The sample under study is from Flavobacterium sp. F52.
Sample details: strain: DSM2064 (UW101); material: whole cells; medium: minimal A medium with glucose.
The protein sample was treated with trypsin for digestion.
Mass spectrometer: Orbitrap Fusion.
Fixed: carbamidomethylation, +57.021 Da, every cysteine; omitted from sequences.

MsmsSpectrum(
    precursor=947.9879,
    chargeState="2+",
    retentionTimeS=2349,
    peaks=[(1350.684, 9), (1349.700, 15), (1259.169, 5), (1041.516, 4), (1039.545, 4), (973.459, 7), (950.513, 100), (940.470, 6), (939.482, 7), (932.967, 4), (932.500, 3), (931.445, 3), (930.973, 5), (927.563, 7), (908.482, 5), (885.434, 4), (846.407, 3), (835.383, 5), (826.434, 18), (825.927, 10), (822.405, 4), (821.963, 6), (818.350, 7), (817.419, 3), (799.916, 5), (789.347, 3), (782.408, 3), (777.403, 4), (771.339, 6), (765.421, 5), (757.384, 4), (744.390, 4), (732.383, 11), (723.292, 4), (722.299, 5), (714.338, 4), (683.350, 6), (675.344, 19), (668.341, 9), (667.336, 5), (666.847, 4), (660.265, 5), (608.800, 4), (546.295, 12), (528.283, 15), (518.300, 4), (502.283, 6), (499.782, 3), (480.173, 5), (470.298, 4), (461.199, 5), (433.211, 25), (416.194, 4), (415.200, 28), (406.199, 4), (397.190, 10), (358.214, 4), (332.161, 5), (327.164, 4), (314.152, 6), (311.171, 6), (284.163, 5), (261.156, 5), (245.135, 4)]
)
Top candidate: MISTLPNVMQLYDKNK - near certain
Modified residues: none | Chemical formula: C83H139N21O25S2 | Precursor error: -4.2 ppm | Explained intensity: 41% | Cleavages seen: 9 of 15 | Neutral mass: 1893.961 Da | Order not fixed by the main ion series: M1-I2, P6-N7, Q10-L11, Y12-K14, N15-K16
Peak identities: 261.16 is y2 +NK; 667.34 is y5 +YDK; 908.48 is y7 +QL; 1039.55 is y8 +M; 1349.70 is y11 +PNV; 675.34 is y11^2+; 782.41 is y13^2+ +TL; 825.93 is y14^2+ +S; 245.14 is b2 +MI; 332.16 is b3 +S; 433.21 is b4 +T; 546.30 is b5 +L; 757.38 is b7 +PN; 666.85 is y11-NH3^2+; 817.42 is y14-NH3^2+; 314.15 is b3-H2O; 415.20 is b4-H2O; 528.28 is b5-H2O; 518.30 is a5; 939.48 is precursor-NH3^2+; 311.17 is int. PNV; 683.35 is int. PNVMQL; 826.43 is y14^2+ iso1